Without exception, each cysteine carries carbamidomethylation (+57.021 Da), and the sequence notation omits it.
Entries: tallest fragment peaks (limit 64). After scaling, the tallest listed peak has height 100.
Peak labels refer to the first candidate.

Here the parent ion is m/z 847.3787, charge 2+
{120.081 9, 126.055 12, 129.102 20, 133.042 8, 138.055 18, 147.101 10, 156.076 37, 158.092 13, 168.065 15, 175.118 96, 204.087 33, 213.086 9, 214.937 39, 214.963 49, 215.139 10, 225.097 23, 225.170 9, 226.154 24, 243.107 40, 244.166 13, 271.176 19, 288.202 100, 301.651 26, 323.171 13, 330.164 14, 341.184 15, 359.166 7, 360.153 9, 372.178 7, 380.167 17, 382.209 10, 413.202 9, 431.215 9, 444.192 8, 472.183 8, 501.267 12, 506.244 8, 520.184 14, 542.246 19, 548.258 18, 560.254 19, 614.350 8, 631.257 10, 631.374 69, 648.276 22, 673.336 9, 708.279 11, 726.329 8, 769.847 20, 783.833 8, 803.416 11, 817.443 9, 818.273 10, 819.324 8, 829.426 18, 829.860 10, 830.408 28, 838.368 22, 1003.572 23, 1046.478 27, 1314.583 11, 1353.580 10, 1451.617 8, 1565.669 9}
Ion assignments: 120.081 -> immonium F; 133.042 -> immonium C(cam); 156.076 -> y1; 225.097 -> y2-H2O; 226.154 -> b2; 243.107 -> y2; 323.171 -> b3-H2O; 341.184 -> b3; 360.153 -> internal PDF; 380.167 -> y3; 520.184 -> internal PDFC; 548.258 -> y5; 631.257 -> b5-NH3; 648.276 -> b5; 708.279 -> y6; 726.329 -> b12^2; 769.847 -> b13^2; 819.324 -> y7-NH3; 838.368 -> prec-H2O^2; 1046.478 -> y9; 1314.583 -> b11; 1353.580 -> y11; 1565.669 -> y13
Leading candidate: KPDFCPLQCPAHSH, 99%
Mods: only the fixed ones; Formula: C73H108N22O21S2; Theoretical neutral mass: 1692.7501 Da; Mass error: -4.3 ppm; Explained intensity: 32%; Precursor neutral mass: 1692.743 Da; Specificity: one end was not made by the enzyme

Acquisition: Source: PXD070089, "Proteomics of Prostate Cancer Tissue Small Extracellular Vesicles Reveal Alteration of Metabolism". Organism of origin: Mus musculus. The sample: material: prostate tissue small extracellular vesicles; extract: ultracentrifugation with iodixanol density cushion. Protein cleavage by trypsin. Instrument: Q Exactive HF (fragmentation by HCD).